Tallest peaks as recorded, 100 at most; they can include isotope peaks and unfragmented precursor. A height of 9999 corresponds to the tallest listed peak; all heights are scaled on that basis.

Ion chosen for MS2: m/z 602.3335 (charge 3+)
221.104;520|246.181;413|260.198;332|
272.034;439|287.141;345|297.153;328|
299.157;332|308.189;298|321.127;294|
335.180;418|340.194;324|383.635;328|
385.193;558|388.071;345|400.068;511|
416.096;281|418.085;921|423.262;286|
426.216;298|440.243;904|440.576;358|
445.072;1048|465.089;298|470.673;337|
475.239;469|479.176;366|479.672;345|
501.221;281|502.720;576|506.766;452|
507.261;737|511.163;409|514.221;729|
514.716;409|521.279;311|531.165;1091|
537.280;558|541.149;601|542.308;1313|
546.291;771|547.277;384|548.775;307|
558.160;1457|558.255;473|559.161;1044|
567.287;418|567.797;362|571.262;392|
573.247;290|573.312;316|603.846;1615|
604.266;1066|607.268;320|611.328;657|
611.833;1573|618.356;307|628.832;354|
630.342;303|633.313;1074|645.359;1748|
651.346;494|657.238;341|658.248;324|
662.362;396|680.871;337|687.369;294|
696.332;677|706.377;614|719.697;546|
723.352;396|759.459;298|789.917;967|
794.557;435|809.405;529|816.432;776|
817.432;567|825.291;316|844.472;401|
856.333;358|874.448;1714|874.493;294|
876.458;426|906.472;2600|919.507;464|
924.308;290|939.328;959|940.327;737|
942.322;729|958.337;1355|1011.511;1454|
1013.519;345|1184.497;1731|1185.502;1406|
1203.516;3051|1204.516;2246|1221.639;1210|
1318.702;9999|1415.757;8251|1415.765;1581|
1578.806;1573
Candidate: LIYPPPIHGALGTHYR [almost certain, 99%]
Modified residues: none
Elemental formula: C86H129N23O20
Error: +0.1 ppm
Bond coverage: 8 of 15
Protein match: Aminobutyraldehyde dehydrogenase (CCNA_03278, A0A0H3CB81)
Taxon: Caulobacter vibrioides
Observed mass: 1803.979 Da
Stretches of unproven order: P6-I7, G9-L11, G12-T13, H14-R16
Peak identities: 1318.702 [y12], 1415.757 [y13], 874.448 [y8], 1578.806 [y14], 1011.511 [y9], 542.308 [PPPIH internal], 1221.639 [y11], 633.313 [y5], 789.917 [y14(2+)], 611.328 [y11(2+)], 651.346 [y12-NH3(2+)], 475.239 [y3], 573.312 [PPIHGA internal]

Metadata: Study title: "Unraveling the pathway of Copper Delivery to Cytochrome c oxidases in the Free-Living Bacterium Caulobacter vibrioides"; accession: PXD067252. Species: Caulobacter vibrioides NA1000. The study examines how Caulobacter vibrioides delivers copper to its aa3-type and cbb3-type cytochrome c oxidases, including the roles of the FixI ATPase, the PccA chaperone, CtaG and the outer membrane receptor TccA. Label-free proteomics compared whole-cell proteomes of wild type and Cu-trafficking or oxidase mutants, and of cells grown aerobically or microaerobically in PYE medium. Recorded for this sample: strain: NA1000; material: whole cells. The peptides result from digestion with trypsin. Instrument = timsTOF Pro.